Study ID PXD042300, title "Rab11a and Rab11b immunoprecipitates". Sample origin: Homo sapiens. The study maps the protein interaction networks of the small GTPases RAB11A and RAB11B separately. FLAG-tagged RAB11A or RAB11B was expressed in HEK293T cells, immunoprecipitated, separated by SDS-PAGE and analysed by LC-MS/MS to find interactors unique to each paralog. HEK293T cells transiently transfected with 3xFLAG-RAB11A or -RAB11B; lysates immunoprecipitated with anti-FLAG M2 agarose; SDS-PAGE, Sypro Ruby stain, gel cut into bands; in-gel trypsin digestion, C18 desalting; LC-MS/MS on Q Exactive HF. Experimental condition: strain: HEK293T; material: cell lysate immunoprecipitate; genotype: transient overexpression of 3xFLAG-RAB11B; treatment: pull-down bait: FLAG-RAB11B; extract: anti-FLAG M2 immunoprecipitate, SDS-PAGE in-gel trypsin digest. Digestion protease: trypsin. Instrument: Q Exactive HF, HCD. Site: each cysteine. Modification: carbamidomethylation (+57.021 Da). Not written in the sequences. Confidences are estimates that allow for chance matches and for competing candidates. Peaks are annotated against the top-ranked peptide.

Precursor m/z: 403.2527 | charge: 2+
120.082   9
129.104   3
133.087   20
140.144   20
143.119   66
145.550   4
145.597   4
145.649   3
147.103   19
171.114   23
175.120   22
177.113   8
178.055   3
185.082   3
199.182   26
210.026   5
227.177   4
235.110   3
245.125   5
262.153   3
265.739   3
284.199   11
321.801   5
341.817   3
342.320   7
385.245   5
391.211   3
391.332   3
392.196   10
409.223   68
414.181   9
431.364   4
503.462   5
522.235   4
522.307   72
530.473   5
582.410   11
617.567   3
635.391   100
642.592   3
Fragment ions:
120.082  Imm-F
143.119  a2
171.114  b2
175.120  y1
199.182  internal IL-CO
227.177  internal IL
235.110  internal FS
245.125  y2-NH3
262.153  y2
284.199  b3
391.211  y3-H2O
392.196  y3-NH3
409.223  y3
522.307  y4
635.391  y5
Call: GILIFSR [strong]; GLLLFSR [very weak]
These differ only by I and L, which have the same mass.
Mods: none
Calculated monoisotopic mass: 804.4858 Da
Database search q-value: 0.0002
Observed mass: 804.491 Da